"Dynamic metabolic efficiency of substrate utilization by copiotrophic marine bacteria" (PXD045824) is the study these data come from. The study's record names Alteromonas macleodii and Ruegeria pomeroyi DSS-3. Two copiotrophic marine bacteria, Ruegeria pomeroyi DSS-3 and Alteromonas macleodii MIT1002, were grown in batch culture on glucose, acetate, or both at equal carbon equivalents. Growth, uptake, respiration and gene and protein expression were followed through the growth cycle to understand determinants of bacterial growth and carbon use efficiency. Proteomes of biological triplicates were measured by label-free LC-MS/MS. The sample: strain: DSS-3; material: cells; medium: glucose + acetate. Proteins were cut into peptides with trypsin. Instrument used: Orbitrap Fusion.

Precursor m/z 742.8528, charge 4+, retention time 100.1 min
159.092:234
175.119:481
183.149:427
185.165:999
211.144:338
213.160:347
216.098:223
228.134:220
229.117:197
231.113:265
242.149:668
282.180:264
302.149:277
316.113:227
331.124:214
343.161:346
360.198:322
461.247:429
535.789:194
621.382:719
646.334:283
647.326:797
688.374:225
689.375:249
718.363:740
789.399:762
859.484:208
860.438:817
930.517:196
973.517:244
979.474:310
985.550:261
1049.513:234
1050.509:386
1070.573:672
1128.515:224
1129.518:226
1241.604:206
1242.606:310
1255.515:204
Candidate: VIDEAMQMHGGQGISQDTPLAAAWTGQR
Probability correct: 90%
PTMs: none
Calculated mass: 2967.3967 Da
Error: -4.9 ppm
Share of listed intensity explained: 60%
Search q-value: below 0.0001
Source protein: Acyl-CoA dehydrogenase family protein (SPO0879, Q5LV23)
Location: 355-382
Protein's organism: Ruegeria pomeroyi
Neutral mass: 2967.382 Da
Marked peaks: {"159.09": "imm(W)", "175.12": "y1", "183.15": "int. PL-CO", "185.17": "a2", "211.14": "int. PL", "213.16": "b2", "216.10": "int. SQ", "229.12": "int. ID", "282.18": "int. PLA", "316.11": "int. DEA", "331.12": "int. SQD", "360.20": "y3", "461.25": "y4", "535.79": "y10(2+)", "647.33": "y5", "718.36": "y6", "789.40": "y7", "860.44": "y8", "973.52": "y9", "1070.57": "y10"}